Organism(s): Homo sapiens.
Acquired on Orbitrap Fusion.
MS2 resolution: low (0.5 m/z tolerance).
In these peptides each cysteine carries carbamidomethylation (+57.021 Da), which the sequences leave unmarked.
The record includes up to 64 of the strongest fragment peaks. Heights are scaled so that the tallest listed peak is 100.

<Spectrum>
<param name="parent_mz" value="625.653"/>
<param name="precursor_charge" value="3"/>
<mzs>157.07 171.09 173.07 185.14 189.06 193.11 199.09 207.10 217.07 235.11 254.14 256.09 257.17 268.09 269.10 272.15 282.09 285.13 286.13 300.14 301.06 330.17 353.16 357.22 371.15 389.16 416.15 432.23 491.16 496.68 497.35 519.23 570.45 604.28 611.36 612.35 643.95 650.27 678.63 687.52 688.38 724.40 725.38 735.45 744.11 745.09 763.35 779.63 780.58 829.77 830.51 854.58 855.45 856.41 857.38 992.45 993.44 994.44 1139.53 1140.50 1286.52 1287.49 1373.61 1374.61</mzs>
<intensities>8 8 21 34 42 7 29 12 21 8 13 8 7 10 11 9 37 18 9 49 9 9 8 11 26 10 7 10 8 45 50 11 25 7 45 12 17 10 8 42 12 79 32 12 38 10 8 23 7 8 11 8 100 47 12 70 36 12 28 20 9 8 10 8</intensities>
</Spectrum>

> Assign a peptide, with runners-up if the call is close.
DTTALSFFHMLNGAALR[Label:13C(6)15N(4)]
Confidence: near certain
Next best: none close

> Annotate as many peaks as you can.
185.14 is y1 | 497.35 is y5 | 611.36 is y6 | 724.40 is y7 | 855.45 is y8 | 992.45 is y9 | 496.68 is y9^2+ | 1139.53 is y10 | 570.45 is y10^2+ | 1286.52 is y11 | 643.95 is y11^2+ | 1373.61 is y12 | 687.52 is y12^2+ | 744.11 is y13^2+ | 779.63 is y14^2+ | 829.77 is y15^2+ | 217.07 is b2 | 389.16 is b4 | 199.09 is b2-H2O | 300.14 is b3-H2O | 371.15 is b4-H2O | 189.06 is a2 | 612.35 is y6 isotope | 725.38 is y7 isotope | 856.41 is y8 isotope | 993.44 is y9 isotope | 1140.50 is y10 isotope | 1287.49 is y11 isotope | 1374.61 is y12 isotope

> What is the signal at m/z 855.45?
The annotation at m/z 855.45 is y8, which stands for the last 8 residues (MLNGAALR), charge 1+.

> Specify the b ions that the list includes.
b2 and b4.